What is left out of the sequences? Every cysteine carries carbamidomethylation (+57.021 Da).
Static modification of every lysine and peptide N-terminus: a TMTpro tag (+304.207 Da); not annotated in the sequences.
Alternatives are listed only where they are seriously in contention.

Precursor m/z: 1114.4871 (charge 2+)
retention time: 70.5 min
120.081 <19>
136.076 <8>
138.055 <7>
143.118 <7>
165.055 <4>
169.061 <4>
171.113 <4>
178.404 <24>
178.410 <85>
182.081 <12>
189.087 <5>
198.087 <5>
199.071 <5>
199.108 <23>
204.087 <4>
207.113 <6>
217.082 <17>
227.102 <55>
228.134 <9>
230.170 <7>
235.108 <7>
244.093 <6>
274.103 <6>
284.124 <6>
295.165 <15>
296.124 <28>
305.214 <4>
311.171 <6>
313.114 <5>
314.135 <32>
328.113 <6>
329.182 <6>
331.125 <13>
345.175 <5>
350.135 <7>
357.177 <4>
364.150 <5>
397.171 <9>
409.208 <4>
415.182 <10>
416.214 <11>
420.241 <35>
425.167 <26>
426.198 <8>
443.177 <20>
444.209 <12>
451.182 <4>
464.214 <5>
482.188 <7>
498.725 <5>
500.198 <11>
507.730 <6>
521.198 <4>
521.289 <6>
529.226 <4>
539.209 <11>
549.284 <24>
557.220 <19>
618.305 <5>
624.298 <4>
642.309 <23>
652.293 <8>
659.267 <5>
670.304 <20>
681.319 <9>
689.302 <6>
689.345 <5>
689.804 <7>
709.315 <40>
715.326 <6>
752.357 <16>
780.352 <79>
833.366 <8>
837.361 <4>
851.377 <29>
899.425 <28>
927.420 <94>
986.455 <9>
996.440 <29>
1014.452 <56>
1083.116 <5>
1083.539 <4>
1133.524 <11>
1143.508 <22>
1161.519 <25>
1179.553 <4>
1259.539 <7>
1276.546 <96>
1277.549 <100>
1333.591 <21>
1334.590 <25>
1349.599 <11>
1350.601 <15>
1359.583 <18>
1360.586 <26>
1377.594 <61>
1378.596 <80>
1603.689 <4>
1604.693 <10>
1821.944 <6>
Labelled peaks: 120.081 F immonium | 136.076 Y immonium | 182.081 y1 | 228.134 int(GGL) | 244.093 int(EGG) | 274.103 int(SEG) | 295.165 y2 | 296.124 int(DTP-18) | 305.214 whole tag | 314.135 int(DTP) | 331.125 int(SEGG) | 350.135 int(SFD) | 357.177 int(EGGL) | 364.150 int(FDT) | 409.208 y4 | 415.182 int(TPES) | 420.241 b1 | 443.177 int(DTPE) | 451.182 int(SFDT) | 500.198 int(PESEG) | 521.289 a2 | 549.284 b2 | 557.220 int(PESEGG) | 681.319 a3 | 709.315 b3 | 752.357 a4 | 780.352 b4 | 833.366 y8-18 | 851.377 y8 | 899.425 a5 | 927.420 b5 | 986.455 a6 | 996.440 b6-18 | 1014.452 b6 | 1133.524 a7 | 1143.508 b7-18 | 1161.519 b7 | 1276.546 b8 | 1277.549 b8 M+1 | 1349.599 a9 | 1350.601 a9 M+1 | 1359.583 b9-18 | 1360.586 b9-18 M+1 | 1377.594 b9 | 1378.596 b9 M+1 | 1603.689 b11
Candidate sequences:
1) DECAFSFDTPESEGGLY: 99%
Modifications: only the fixed ones | Molecular formula: C91[13C]7H139N19[15N]2O36S | Theoretical neutral mass: 2226.9588 Da | Share of listed intensity explained: 67% | Bond coverage: 13 of 16 | From protein: Ubiquitin carboxyl-terminal hydrolase 5 (USP5, P45974) | Residues: 28-44 | Protein's organism: Homo sapiens | Measured neutral mass: 2226.960 Da

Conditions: The sample was taken from Homo sapiens. Recorded for this sample: strain: HCT116; material: cell lysate; extract: soluble fraction after 48-58 °C heat gradient; multiplexed treatments: water control, O-acetyl-ADP-ribose, ADP-ribose, nicotinamide, NAD, AMP (1 mM each). The digest was prepared with trypsin. Instrument = Orbitrap Fusion Lumos; fragmentation = HCD.